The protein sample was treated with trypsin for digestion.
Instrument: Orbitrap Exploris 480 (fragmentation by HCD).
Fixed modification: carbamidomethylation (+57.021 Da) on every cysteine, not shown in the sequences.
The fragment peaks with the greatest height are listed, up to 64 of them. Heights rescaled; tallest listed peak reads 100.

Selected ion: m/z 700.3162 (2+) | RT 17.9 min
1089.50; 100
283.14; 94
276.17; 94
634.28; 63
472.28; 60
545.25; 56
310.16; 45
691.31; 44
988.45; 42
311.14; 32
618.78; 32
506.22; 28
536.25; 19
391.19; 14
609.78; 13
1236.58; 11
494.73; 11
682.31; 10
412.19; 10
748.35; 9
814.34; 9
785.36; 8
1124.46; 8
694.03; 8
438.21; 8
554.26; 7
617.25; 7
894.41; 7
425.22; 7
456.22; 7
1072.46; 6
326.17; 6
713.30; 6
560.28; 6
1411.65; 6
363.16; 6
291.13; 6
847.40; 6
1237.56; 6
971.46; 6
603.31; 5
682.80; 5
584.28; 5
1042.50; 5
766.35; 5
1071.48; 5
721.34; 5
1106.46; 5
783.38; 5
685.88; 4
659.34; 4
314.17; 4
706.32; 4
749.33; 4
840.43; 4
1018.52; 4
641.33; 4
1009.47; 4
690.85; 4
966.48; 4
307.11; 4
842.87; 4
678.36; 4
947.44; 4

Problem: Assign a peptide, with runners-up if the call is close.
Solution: YFTK(bio)QDDTR
ID confidence: very likely, 90%
Competing matches: none

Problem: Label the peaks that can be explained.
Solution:
* 276.17 = y(2)
* 283.14 = a(2)
* 311.14 = b(2)
* 391.19 = y(3)
* 412.19 = b(3)
* 494.73 = y(6)++
* 506.22 = y(4)
* 536.25 = y(7)-H2O++
* 545.25 = y(7)++
* 584.28 = int. TK(bio)Q
* 609.78 = y(8)-H2O++
* 617.25 = y(5)-NH3
* 618.78 = y(8)++
* 634.28 = y(5)
* 691.31 = parent-H2O++
* 748.35 = b(4)-H2O
* 749.33 = b(4)-NH3
* 766.35 = b(4)
* 894.41 = b(5)
* 988.45 = y(6)
* 1071.48 = y(7)-H2O
* 1072.46 = y(7)-NH3
* 1089.50 = y(7)
* 1106.46 = b(7)-H2O
* 1124.46 = b(7)
* 1236.58 = y(8)